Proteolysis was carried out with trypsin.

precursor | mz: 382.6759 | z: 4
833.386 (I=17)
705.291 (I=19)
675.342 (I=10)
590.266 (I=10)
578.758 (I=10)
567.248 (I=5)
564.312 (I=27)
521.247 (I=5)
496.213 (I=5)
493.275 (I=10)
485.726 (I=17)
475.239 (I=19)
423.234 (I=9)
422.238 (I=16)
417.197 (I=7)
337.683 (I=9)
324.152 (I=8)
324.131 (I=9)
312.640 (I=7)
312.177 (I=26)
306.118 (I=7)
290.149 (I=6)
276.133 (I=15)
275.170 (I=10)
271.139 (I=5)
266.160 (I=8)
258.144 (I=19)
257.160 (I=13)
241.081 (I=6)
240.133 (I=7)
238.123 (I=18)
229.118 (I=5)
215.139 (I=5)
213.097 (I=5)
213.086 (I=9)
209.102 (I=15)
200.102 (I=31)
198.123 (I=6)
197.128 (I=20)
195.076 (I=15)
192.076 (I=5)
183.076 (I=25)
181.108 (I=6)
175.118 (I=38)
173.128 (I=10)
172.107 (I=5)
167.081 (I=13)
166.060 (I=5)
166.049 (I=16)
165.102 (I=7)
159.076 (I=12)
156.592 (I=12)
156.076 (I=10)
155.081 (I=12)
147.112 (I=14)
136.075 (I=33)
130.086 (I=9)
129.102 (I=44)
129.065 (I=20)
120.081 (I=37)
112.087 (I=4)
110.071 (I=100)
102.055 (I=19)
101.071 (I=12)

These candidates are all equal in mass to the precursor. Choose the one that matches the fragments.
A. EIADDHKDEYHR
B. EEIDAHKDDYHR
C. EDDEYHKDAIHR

The answer is B.

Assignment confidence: 99%
Annotation: 175.118 [y1]; 312.177 [y2]; 156.592 [y2++]; 475.239 [y3]; 238.123 [y3++]; 590.266 [y4]; 705.291 [y5]; 833.386 [y6]; 417.197 [y6++]; 485.726 [y7++]; 324.152 [y7+++]; 521.247 [y8++]; 578.758 [y9++]; 241.081 [b2-H2O]; 102.055 [a1]; 324.131 [int DAH]; 496.213 [int HKDD]; 110.071 [imm H]; 112.087 [imm R-NH3]; 136.075 [imm Y]